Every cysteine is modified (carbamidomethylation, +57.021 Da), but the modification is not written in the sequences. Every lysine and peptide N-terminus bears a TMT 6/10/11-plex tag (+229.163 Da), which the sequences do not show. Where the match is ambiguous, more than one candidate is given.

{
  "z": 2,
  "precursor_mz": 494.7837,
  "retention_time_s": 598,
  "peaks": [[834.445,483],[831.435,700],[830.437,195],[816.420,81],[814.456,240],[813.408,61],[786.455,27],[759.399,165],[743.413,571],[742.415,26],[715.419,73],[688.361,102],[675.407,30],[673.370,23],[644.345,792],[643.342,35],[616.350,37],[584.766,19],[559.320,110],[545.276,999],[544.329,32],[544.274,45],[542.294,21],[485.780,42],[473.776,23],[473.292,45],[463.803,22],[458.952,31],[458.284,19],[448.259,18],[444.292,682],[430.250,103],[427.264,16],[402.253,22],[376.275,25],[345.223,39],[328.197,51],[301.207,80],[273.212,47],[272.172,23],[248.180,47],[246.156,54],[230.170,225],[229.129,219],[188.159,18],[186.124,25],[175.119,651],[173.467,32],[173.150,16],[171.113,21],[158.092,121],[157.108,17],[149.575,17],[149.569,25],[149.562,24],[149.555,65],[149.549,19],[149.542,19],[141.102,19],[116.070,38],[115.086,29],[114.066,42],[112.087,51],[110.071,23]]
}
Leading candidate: AEDVVAR
Reliability: 99%
Modifications: only the fixed ones
Formula: C39[13C]4H74N11[15N]O14
Mass error: -2.4 ppm
Matched intensity: 68%
Bonds covered: 6 of 6
Observed mass: 987.553 Da
Residues the ladder does not order: none
What each peak is: 545.276 (b3+), 644.345 (b4+), 444.292 (y4+), 175.119 (y1+), 743.413 (b5+), 814.456 (b6+), 230.170 (intact tag), 229.129 (y2-NH3+), 158.092 (y1-NH3+), 559.320 (y5+), 430.250 (b2+), 688.361 (y6+), 301.207 (b1+), 715.419 (a5+), 246.156 (y2+), 112.087 (immonium R-NH3), 328.197 (y3-NH3+), 273.212 (a1+), 485.780 (precursor-H2O++), 345.223 (y3+), 616.350 (a4+), 786.455 (a6+), 402.253 (a2+), 542.294 (y5-NH3+), 171.113 (int. VA), 157.108 (y1-H2O+), 427.264 (y4-NH3+)

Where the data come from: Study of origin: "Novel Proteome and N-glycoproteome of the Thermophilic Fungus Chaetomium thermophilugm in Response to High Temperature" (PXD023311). Species sampled: Thermochaetoides thermophila. Conditions of this sample: strain: CGMCC 3.17990; material: mycelium; medium: CCM medium; time: 3 days growth; temperature: 30, 50 and 55 °C mixed in one TMT set; fraction: 3. The proteins had been digested by trypsin. The instrument was Q Exactive Plus, and the fragmentation method was HCD.